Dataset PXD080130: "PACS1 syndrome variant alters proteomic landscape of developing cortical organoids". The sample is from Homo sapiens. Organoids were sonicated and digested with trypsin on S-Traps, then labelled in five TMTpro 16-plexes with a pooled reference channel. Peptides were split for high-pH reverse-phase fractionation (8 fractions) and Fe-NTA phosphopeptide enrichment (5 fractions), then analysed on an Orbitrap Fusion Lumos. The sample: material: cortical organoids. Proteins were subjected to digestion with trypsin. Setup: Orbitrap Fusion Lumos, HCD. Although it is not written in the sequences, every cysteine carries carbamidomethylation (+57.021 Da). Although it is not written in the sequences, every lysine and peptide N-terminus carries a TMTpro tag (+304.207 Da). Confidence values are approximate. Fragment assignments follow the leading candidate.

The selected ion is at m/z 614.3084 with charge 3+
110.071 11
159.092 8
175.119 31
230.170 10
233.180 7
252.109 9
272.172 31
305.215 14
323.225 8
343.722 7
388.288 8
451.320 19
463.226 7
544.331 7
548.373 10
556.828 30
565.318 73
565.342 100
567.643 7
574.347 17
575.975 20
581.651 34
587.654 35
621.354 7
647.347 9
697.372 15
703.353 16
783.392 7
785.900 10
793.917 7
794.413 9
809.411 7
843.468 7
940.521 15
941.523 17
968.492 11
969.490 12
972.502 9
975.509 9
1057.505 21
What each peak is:
mz,ion
581.651,precursor-H3PO4(3+)
175.119,y_1
1057.505,y_9
703.353,y_6
305.215,intact tag
159.092,imm(W)
343.722,b_3-H3PO4(2+)
Peptide: RRS(ph)PQEGPTWSR
Certainty: 0.90
Modifications: phosphorylation on S3; Formula: C69[13C]7H123N24[15N]2O25P; Precursor error: -1.7 ppm; Intensity explained: 19%; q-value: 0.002; Protein: Centrosomal protein of 170 kDa protein B (CEP170B, Q9Y4F5); Position in protein: 770-781; Taxon: Homo sapiens; Precursor neutral mass: 1839.903 Da; Order not fixed by the main ion series: R1-S3, P4-E6, G7-S11